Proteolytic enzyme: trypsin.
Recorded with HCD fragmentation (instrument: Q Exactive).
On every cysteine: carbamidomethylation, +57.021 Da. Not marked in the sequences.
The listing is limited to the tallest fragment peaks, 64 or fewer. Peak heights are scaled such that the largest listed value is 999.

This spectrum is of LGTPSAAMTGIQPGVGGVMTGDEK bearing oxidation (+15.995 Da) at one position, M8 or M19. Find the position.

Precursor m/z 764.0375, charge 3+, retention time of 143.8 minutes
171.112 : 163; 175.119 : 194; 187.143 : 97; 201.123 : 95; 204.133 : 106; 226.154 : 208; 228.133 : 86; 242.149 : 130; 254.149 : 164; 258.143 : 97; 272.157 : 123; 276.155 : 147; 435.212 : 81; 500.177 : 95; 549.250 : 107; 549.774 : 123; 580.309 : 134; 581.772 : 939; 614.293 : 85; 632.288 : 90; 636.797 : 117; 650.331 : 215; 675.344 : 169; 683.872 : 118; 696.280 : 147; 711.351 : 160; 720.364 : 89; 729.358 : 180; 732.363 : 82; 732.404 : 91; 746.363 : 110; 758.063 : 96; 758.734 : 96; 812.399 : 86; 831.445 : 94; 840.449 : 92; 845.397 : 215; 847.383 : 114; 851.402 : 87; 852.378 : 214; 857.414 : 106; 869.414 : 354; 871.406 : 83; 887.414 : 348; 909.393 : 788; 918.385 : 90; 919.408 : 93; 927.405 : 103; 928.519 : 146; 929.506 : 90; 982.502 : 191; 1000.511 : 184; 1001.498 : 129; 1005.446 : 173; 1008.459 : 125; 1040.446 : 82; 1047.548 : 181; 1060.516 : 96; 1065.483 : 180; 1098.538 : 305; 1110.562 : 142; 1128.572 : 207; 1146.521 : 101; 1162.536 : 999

The site that agrees with y12++ at 581.772, y9 at 909.393 and y12 at 1162.536 is M19 and not M8. The modification is assigned to M19: LGTPSAAMTGIQPGVGGVM[Oxidation]TGDEK.

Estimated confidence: confident, 99%
Annotated peaks: 1162.536 = y12; 581.772 = y12++; 909.393 = y9; 869.414 = b10-H2O; 887.414 = b10; 1098.538 = y12-CH4SO; 845.397 = y9-CH4SO; 852.378 = y8; 1128.572 = b12; 982.502 = b11-H2O; 1000.511 = b11; 729.358 = b8; 1065.483 = y11; 254.149 = b3-H2O; 171.112 = b2; 711.351 = b8-H2O; 276.155 = y2; 696.280 = y6; 1110.562 = b12-H2O; 580.309 = b7-H2O; 242.149 = int IQ; 1008.459 = y10; 272.157 = b3; 549.774 = y12-CH4SO++; 636.797 = y13-H2O++; 549.250 = y5; 258.143 = y2-H2O; 632.288 = y6-CH4SO; 812.399 = b9-H2O